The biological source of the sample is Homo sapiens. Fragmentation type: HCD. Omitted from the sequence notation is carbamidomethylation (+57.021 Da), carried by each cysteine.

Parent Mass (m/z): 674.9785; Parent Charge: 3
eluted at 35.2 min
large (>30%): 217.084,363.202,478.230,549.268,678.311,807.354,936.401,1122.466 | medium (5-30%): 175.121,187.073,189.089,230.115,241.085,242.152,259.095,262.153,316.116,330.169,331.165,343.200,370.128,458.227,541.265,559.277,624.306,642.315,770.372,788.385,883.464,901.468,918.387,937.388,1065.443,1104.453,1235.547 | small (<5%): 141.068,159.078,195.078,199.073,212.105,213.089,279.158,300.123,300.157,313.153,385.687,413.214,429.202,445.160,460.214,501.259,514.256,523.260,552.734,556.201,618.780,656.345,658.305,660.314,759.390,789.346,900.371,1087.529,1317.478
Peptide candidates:
#1 SEIQTTQLGEEEEAN[Deamidated]TSR [99%]
Modified residues: deamidation on N15
Calculated monoisotopic mass: 2021.9025 Da
Precursor error: +5.5 ppm
Share of listed intensity explained: 91%
Protein: Fc receptor-like protein 4 (FCRL4, Q96PJ5)
Position in protein: 464-481
Taxon: Homo sapiens
Stretches of unproven order: S1-E2, T6-Q7
Peak identities:
  549.268 y5
  478.230 y4
  363.202 y3
  807.354 y7
  678.311 y6
  217.084 b2
  1122.466 y10
  936.401 y8
  259.095 int. EE
  242.152 int. IQ
  262.153 y2
  187.073 int. GE
  330.169 b3
  241.085 int. EE-H2O
  189.089 a2
  770.372 b7-H2O
  175.121 y1
  788.385 b7
  918.387 y8-H2O
  1065.443 y9
  559.277 b5
  642.315 b6-H2O
  901.468 b8
  230.115 int. QT
  331.165 int. QTT
  1235.547 y11
  458.227 b4
  883.464 b8-H2O
  343.200 int. IQT
  1104.453 y10-H2O
  316.116 int. GEE
  541.265 b5-H2O
  313.153 int. QTT-H2O
  789.346 y7-H2O
  300.157 int. LGE
  159.078 int. GE-CO
  1087.529 b10
  429.202 int. LGEE
  445.160 int. GEEE
  460.214 y4-H2O
  552.734 y10-H2O²⁺
  212.105 int. QT-H2O
  199.073 b2-H2O